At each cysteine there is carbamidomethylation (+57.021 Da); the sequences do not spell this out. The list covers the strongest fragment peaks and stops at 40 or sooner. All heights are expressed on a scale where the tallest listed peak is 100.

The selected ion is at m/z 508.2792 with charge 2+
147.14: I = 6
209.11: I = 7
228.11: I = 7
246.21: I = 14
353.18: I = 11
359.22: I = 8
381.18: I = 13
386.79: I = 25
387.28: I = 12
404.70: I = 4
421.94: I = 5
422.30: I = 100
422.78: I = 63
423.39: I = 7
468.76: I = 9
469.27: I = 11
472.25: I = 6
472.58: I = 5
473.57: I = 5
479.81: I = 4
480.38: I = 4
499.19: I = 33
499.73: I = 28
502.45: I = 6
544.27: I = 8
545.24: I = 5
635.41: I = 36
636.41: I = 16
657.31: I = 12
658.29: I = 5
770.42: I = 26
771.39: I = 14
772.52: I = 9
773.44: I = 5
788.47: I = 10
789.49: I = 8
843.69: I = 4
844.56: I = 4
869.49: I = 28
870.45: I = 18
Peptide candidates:
- GDAHYLIVK: almost certain
Mods: none; Chemical formula: C47H74N12O13; Calculated monoisotopic mass: 1014.5498 Da; Intensity explained: 67%; Backbone bonds with an ion: 8 of 8; Measured neutral mass: 1014.544 Da; Order not shown by the fragments: none
Peak identities: y1 147.14; y2-H2O 228.11; y2 246.21; a4 353.18; y3 359.22; b4 381.18; y6²⁺ 386.79; y7²⁺ 422.30; y4 472.25; y8²⁺ 479.81; p-H2O²⁺ 499.19; b5 544.27; y5 635.41; y5 13C 636.41; b6 657.31; b6 13C 658.29; b7 770.42; b7 13C 771.39; y6 772.52; y6 13C 773.44; b8 869.49; b8 13C 870.45

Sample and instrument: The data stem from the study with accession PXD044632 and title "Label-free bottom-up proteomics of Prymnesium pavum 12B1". Sample from Prymnesium parvum. The sample: strain: 12B1; material: lyophilized cell pellet; extract: tryptic peptides (urea/SDS lysate). Cleavage enzyme: trypsin. Run on Orbitrap Fusion, fragmented with CID. Fragments were measured at unit resolution, so match them within 0.5 m/z.